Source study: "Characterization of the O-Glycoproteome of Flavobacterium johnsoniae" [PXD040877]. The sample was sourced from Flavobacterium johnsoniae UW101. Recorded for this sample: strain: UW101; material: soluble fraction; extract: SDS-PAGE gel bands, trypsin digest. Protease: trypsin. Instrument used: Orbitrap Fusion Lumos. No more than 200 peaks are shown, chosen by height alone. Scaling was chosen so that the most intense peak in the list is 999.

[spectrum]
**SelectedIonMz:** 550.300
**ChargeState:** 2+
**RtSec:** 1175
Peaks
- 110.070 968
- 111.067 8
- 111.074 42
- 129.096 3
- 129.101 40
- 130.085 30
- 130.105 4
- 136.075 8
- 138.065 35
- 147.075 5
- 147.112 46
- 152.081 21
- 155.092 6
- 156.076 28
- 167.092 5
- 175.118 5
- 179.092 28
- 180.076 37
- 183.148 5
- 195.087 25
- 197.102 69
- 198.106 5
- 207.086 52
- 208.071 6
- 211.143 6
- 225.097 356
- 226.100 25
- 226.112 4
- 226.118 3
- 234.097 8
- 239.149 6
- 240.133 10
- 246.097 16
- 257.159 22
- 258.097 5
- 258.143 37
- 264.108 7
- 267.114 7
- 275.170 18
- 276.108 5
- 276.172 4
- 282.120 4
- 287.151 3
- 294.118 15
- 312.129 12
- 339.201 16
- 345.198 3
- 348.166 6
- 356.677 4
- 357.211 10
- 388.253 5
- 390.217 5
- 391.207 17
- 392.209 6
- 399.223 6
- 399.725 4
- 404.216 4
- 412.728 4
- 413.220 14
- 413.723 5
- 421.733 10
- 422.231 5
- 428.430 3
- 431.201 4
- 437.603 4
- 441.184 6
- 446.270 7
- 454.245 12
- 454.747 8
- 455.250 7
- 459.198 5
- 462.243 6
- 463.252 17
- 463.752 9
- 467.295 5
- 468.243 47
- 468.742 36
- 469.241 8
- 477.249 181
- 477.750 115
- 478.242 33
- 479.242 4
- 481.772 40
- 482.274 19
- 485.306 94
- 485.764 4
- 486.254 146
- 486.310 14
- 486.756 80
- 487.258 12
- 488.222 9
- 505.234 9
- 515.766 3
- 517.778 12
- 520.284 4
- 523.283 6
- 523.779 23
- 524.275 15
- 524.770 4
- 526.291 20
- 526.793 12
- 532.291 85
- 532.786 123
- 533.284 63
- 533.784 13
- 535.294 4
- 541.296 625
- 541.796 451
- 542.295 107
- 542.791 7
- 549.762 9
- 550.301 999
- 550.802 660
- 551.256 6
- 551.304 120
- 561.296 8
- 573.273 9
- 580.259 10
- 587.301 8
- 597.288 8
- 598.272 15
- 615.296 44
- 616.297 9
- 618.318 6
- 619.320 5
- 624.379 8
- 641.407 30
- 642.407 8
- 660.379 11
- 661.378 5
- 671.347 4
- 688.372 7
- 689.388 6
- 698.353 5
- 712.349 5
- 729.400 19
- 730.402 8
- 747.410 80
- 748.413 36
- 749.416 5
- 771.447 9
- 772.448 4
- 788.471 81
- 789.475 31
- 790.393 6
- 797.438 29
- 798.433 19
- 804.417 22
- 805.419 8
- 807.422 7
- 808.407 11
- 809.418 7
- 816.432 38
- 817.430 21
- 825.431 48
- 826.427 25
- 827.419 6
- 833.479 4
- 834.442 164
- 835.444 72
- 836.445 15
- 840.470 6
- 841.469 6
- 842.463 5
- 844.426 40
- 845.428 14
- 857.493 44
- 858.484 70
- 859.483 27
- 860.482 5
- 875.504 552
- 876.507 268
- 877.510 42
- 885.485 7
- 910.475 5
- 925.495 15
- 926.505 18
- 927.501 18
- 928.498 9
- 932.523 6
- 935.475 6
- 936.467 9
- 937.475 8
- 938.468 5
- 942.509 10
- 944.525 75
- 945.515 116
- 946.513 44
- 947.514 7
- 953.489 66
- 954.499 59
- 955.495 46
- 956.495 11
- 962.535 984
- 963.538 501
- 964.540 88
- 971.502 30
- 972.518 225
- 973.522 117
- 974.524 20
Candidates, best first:
* HSSFRPLQK | 99%
PTMs: none
Elemental formula: C49H78N16O13
Matched intensity: 79%
Protein's organism: Flavobacterium johnsoniae
Precursor neutral mass: 1098.585 Da
Order not shown by the fragments: none
Fragment ions: 147.112 (y1 +K); 275.170 (y2 +Q); 388.253 (y3 +L); 485.306 (y4 +P); 641.407 (y5 +R); 788.471 (y6 +F); 875.504 (y7 +S); 962.535 (y8 +S); 481.772 (y8²⁺); 225.097 (b2 +HS); 312.129 (b3 +S); 459.198 (b4 +F); 615.296 (b5 +R); 712.349 (b6 +P); 356.677 (b6²⁺); 825.431 (b7 +L); 413.220 (b7²⁺); 953.489 (b8 +Q); 477.249 (b8²⁺); 129.101 (y1-H2O); 130.085 (y1-NH3); 257.159 (y2-H2O); 258.143 (y2-NH3); 467.295 (y4-H2O); 624.379 (y5-NH3); 771.447 (y6-NH3); 857.493 (y7-H2O); 858.484 (y7-NH3); 944.525 (y8-H2O); 945.515 (y8-NH3); 207.086 (b2-H2O); 294.118 (b3-H2O); 441.184 (b4-H2O); 597.288 (b5-H2O); 598.272 (b5-NH3); 348.166 (b6-NH3²⁺); 807.422 (b7-H2O); 808.407 (b7-NH3); 404.216 (b7-H2O²⁺); 935.475 (b8-H2O); 936.467 (b8-NH3); 468.243 (b8-H2O²⁺); 197.102 (a2); 431.201 (a4); 587.301 (a5); 797.438 (a7); 925.495 (a8); 541.296 (p-H2O²⁺); 550.301 (p²⁺); 183.148 (internal-PL-CO); 211.143 (internal-PL); 339.201 (internal-PLQ); 391.207 (internal-SFR); 110.070 (immonium H); 111.074 (immonium H iso1); 130.105 (y1-H2O iso1); 198.106 (a2 iso1); 226.100 (b2 iso1); 276.172 (y2 iso1); 392.209 (internal-SFR iso1); 413.723 (b7²⁺ iso1); 468.742 (b8-H2O²⁺ iso1); 469.241 (b8-H2O²⁺ iso2); 477.750 (b8²⁺ iso1); 482.274 (y8²⁺ iso1); 486.310 (y4 iso1); 541.796 (p-H2O²⁺ iso1); 542.295 (p-H2O²⁺ iso2); 550.802 (p²⁺ iso1); 551.304 (p²⁺ iso2); 616.297 (b5 iso1); 642.407 (y5 iso1); 772.448 (y6-NH3 iso1); 789.475 (y6 iso1); 809.418 (b7-NH3 iso1); 859.483 (y7-NH3 iso1); 860.482 (y7-NH3 iso2); 876.507 (y7 iso1); 877.510 (y7 iso2); 937.475 (b8-NH3 iso1); 946.513 (y8-NH3 iso1); 947.514 (y8-NH3 iso2); 954.499 (b8 iso1); 955.495 (b8 iso2); 956.495 (b8 iso3); 963.538 (y8 iso1); 964.540 (y8 iso2)
Probably co-isolated: KKPQEAFPR/2 at m/z 550.81, with 175.118 (y1); 619.320 (y5); 844.426 (y7); 926.505 (b8); 972.518 (y8)